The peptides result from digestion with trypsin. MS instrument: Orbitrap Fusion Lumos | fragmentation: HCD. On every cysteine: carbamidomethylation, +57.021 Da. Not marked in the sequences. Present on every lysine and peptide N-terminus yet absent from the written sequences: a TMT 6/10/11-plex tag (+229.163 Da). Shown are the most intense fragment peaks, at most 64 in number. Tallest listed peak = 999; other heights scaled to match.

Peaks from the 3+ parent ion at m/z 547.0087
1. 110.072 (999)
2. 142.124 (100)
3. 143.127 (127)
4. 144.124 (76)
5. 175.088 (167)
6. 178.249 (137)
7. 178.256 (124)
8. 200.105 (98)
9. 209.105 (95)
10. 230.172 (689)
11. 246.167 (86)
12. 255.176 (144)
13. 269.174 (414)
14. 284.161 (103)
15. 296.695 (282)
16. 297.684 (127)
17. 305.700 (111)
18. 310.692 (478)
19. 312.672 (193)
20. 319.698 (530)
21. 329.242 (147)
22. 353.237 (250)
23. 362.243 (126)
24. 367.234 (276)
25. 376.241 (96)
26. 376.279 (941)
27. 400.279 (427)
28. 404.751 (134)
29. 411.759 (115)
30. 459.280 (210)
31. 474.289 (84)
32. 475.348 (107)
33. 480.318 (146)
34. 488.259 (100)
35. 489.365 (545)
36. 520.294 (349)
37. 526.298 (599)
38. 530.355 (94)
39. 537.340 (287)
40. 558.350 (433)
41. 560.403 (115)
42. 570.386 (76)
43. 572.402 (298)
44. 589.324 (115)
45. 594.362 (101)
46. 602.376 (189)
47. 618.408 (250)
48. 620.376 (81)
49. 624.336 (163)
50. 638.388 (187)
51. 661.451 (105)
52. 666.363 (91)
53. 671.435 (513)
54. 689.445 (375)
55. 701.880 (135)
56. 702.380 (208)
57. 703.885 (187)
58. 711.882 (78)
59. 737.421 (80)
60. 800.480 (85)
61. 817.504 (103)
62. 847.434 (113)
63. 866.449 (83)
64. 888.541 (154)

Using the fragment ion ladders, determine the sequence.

In neutral form, the 3+ precursor at m/z 547.0087 has a mass of 1638.004 Da.

The y-ion series, read from the C-terminus, with a start of 19.018 (water plus a proton):
y1 376.279: +357.261 = K(+229.16)
y2 489.365: +113.086 = L/I
y3 618.408: +129.043 = E
y4 689.445: +71.037 = A
y5 817.504: +128.059 = Q
y6 888.541: +71.037 = A
The last y ion falls 750.47 short of MH+, which corresponds to a stretch that the mass alone does not identify

Reading from the N-terminal end, the b series starts at a proton (1.007):
b1 329.242: +328.235 = V with the terminal +229.16
b2 400.279: +71.037 = A
b3 537.340: +137.061 = H
b4 638.388: +101.048 = T

The complement of y 888.541 lies 113.09 from b 638.388: L/I

Peptide matched to the spectrum: VAHTIAQAELK, computed mass 1637.987 Da. The masses do not tell L from I, so that choice is not read from the ladders.

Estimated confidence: 0.99
Fragment ions: imm(H) at 110.072; internal-AQ at 200.105; internal-AH at 209.105; tag ion at 230.172; b3²⁺ at 269.174; b4-H2O²⁺ at 310.692; b4²⁺ at 319.698; b1 at 329.242; b5-H2O²⁺ at 367.234; b5²⁺ at 376.241; y1 at 376.279; b2 at 400.279; b6²⁺ at 411.759; y2 at 489.365; b3 at 537.340; y3 at 618.408; y9²⁺ at 620.376; b4 at 638.388; y4-H2O at 671.435; y4 at 689.445; y5-NH3 at 800.480; y5 at 817.504; y6 at 888.541